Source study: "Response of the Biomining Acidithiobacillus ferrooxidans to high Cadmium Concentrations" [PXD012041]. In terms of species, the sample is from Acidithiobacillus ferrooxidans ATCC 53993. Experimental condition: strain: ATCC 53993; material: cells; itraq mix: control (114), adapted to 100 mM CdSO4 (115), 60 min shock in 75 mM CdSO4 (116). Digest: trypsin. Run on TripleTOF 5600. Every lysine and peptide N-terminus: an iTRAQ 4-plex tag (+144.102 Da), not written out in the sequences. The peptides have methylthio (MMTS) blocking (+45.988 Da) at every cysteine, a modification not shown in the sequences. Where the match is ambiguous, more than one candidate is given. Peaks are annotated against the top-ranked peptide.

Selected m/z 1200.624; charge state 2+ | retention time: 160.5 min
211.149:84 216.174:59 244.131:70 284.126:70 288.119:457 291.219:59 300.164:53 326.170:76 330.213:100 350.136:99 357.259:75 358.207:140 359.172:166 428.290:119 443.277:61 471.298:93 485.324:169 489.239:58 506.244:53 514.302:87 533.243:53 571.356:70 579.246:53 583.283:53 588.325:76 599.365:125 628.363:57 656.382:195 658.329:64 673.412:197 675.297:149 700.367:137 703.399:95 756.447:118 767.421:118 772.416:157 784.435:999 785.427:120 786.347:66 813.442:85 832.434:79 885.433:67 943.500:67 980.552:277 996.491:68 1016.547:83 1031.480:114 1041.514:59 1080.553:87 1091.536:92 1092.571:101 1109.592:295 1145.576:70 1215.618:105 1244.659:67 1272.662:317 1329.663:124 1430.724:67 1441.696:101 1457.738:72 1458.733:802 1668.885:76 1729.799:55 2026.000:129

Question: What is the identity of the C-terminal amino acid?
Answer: The residue is aspartate (D).

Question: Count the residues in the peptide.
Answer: Peptide length = 22 residues.

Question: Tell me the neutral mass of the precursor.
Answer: 2399.233 Da, which is the difference m/z − 1.00728 multiplied by 2.

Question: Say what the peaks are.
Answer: 288.119 y3; 326.170 int(PVE); 357.259 b2; 358.207 int(PLF); 428.290 b3; 471.298 int(PLFI); 485.324 b4; 599.365 b5; 656.382 b6; 675.297 int(PVEYGE); 756.447 a7; 767.421 b7-NH3; 784.435 b7; 980.552 b9; 1092.571 b10-NH3; 1109.592 b10; 1272.662 b11; 1329.663 b12; 1430.724 a13; 1441.696 b13-NH3; 1458.733 b13; 1668.885 b15; 2026.000 y20-H2O

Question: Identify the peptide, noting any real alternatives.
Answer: VLAGNGQPVEYGEPLFIIAPGD [0.99]

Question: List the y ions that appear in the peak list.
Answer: y3.

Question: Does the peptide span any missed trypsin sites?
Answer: Count: 0.

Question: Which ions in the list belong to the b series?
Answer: b2, b3, b4, b5, b6, b7, b9, b10, b11, b12, b13 and b15.

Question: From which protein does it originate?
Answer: Biotin carboxyl carrier protein of acetyl-CoA carboxylase (DN052_07215, A0A2W1KTY7), residues 135 to 156.